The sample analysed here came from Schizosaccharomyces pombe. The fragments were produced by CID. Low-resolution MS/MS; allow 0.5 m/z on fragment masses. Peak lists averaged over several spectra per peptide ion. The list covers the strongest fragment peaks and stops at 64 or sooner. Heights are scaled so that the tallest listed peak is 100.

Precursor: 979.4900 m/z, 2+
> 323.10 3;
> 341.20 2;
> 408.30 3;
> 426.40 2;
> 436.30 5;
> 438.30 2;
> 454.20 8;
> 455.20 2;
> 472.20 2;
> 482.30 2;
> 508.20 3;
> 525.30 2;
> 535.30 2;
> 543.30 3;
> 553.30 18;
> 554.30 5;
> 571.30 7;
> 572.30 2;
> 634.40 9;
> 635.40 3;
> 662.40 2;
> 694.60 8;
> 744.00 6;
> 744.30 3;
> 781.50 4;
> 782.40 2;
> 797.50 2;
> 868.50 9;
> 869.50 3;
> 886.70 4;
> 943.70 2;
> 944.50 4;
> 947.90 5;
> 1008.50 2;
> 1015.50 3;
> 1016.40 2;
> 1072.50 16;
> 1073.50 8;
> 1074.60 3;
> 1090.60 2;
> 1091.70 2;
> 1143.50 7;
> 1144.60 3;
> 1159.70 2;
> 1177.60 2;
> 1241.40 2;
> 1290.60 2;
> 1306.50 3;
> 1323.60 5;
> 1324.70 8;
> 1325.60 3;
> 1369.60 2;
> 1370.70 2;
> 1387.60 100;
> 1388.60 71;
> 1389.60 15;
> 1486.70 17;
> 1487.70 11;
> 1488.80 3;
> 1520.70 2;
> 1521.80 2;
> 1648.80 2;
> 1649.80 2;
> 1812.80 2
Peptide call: EGATIVPFAGFSM[+15.9949]PVQYK
Certainty: 0.99
Modifications: oxidation on M13; Calculated monoisotopic mass: 1956.9655 Da; Matched intensity: 79%; Bonds covered: 10 of 17; Source protein: Probable aminomethyltransferase, mitochondrial (gcv1, O14110); Protein positions: 34-51; Taxon: Schizosaccharomyces pombe
Peak assignments: b4-H2O (341.20), y3 (438.30), b5-H2O (454.20), b5-H2O iso1 (455.20), a6 (543.30), b6-H2O (553.30), b6-H2O iso1 (554.30), b6 (571.30), b6 iso1 (572.30), y5 (634.40), y5 iso1 (635.40), y12++ (694.60), y13++ (744.00), y6 (781.50), y6 iso1 (782.40), y7 or b9-H2O (868.50), y8 (1015.50), y8 iso1 (1016.40), y9 (1072.50), y9 iso1 (1073.50), b11 (1090.60), b11 iso1 (1091.70), y10 (1143.50), y10 iso1 (1144.60), b12 (1177.60), b13-H2O (1306.50), b13 (1324.70), b13 iso1 (1325.60), y12 (1387.60), y12 iso1 (1388.60), y13 (1486.70), y13 iso1 (1487.70), b16 (1648.80), b16 iso1 (1649.80)